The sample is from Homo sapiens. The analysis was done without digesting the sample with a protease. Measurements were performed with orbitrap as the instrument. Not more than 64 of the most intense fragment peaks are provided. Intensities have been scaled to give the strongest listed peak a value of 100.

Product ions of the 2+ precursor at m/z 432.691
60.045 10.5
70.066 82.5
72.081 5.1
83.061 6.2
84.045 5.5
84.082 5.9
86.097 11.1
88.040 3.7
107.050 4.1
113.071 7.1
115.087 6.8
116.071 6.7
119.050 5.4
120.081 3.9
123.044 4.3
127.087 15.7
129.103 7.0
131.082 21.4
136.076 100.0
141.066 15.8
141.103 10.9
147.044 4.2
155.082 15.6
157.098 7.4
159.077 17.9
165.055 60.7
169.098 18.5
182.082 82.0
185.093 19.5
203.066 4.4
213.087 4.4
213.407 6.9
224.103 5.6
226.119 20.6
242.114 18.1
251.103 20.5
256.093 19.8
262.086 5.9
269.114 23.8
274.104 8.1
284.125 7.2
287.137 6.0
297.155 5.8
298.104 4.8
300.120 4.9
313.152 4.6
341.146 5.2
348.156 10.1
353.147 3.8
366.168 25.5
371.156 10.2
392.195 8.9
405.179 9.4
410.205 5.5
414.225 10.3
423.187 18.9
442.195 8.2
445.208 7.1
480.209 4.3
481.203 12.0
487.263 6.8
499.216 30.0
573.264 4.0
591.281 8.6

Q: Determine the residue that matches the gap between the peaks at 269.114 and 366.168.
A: Gap of 97.054 observed, consistent with residue mass 97.053 for proline (P).

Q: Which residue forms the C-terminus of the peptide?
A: Tyrosine, symbol Y.

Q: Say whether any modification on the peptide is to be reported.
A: No modification to report.

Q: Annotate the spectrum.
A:
182.082 → y1 +Y
269.114 → y2 +S
366.168 → y3 +P
423.187 → y4 +G
591.281 → y6 +PA
159.077 → b2 +AS
274.104 → b3 +D
371.156 → b4 +P
442.195 → b5 +A
499.216 → b6 +G
251.103 → y2-H2O
348.156 → y3-H2O
405.179 → y4-H2O
573.264 → y6-H2O
141.066 → b2-H2O
256.093 → b3-H2O
353.147 → b4-H2O
481.203 → b6-H2O
131.082 → a2
127.087 → internal GP-CO
141.103 → internal PA-CO
155.082 → internal GP
157.098 → internal PS-CO
169.098 → internal PA
185.093 → internal PS
203.066 → internal SD
213.087 → internal DP
224.103 → internal GPS-H2O
226.119 → internal PAG
242.114 → internal GPS
284.125 → internal DPA
300.120 → internal SDP
313.152 → internal AGPS
341.146 → internal DPAG
410.205 → internal PAGPS
60.045 → immonium S
70.066 → immonium P
88.040 → immonium D
136.076 → immonium Y

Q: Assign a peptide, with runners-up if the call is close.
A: ASDPAGPSY, probability 99%

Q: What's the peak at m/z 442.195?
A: m/z 442.195 is assigned as b5, that is, the first 5 residues (ASDPA), charge 1+.